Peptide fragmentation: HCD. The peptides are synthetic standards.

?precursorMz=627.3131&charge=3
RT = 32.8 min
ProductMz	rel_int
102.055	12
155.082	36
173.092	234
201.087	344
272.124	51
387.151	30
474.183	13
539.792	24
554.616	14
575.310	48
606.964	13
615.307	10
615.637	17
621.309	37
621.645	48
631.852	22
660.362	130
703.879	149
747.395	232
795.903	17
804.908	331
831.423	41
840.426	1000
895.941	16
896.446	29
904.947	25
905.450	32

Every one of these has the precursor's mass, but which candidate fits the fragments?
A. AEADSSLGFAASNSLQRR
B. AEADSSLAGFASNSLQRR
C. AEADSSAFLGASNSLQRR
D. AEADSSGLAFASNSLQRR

The answer is D.

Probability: 99%
Annotation: 102.055 E immonium, 173.092 a2, 201.087 b2, 272.124 b3, 387.151 b4, 474.183 b5, 539.792 y9^2+, 575.310 y10^2+, 621.309 p-H2O^3+, 621.645 p-H2O^3+ M+1, 631.852 y11^2+, 660.362 y12^2+, 703.879 y13^2+, 747.395 y14^2+, 795.903 y15-H2O^2+, 804.908 y15^2+, 831.423 y16-H2O^2+, 840.426 y16^2+, 895.941 y17-H2O^2+, 896.446 y17-H2O^2+ M+1, 904.947 y17^2+, 905.450 y17^2+ M+1